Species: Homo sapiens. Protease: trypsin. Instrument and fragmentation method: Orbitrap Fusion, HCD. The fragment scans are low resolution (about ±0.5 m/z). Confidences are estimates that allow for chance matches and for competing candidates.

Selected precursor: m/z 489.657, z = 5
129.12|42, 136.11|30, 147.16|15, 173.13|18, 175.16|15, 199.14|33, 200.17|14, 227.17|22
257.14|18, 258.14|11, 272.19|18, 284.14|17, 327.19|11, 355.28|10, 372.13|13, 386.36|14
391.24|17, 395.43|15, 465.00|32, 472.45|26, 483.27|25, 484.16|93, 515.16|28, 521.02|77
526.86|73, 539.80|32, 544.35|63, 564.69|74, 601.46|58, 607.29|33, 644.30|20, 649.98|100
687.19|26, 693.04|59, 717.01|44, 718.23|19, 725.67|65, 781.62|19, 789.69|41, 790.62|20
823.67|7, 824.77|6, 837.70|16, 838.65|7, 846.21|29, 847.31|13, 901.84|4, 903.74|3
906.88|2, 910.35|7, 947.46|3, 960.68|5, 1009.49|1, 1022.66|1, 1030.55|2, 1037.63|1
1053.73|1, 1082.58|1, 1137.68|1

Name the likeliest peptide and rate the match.
- DGVPEGAQLQGPVHRNPTYRPR - very high, 99%

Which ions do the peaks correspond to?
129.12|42 unknown, 136.11|30 Y immonium, 147.16|15 unknown, 173.13|18 b2, 175.16|15 y1, 199.14|33 unknown, 200.17|14 unknown, 227.17|22 unknown
257.14|18 unknown, 258.14|11 unknown, 272.19|18 y2 or b3, 284.14|17 unknown, 327.19|11 unknown, 355.28|10 unknown, 372.13|13 unknown, 386.36|14 unknown
391.24|17 unknown, 395.43|15 y6^2+, 465.00|32 y11^3+, 472.45|26 unknown, 483.27|25 unknown, 484.16|93 y12^3+, 515.16|28 unknown, 521.02|77 unknown
526.86|73 b11^2+ or y13^3+, 539.80|32 unknown, 544.35|63 unknown, 564.69|74 y14^3+, 601.46|58 unknown, 607.29|33 y15^3+, 644.30|20 unknown, 649.98|100 y17^3+
687.19|26 unknown, 693.04|59 y18^3+ or b14^2+, 717.01|44 unknown, 718.23|19 unknown, 725.67|65 y12^2+, 781.62|19 unknown, 789.69|41 y13^2+, 790.62|20 unknown
823.67|7 unknown, 824.77|6 unknown, 837.70|16 unknown, 838.65|7 unknown, 846.21|29 y14^2+, 847.31|13 unknown, 901.84|4 unknown, 903.74|3 y7
906.88|2 unknown, 910.35|7 y15^2+, 947.46|3 unknown, 960.68|5 unknown, 1009.49|1 unknown, 1022.66|1 unknown, 1030.55|2 unknown, 1037.63|1 unknown
1053.73|1 unknown, 1082.58|1 unknown, 1137.68|1 unknown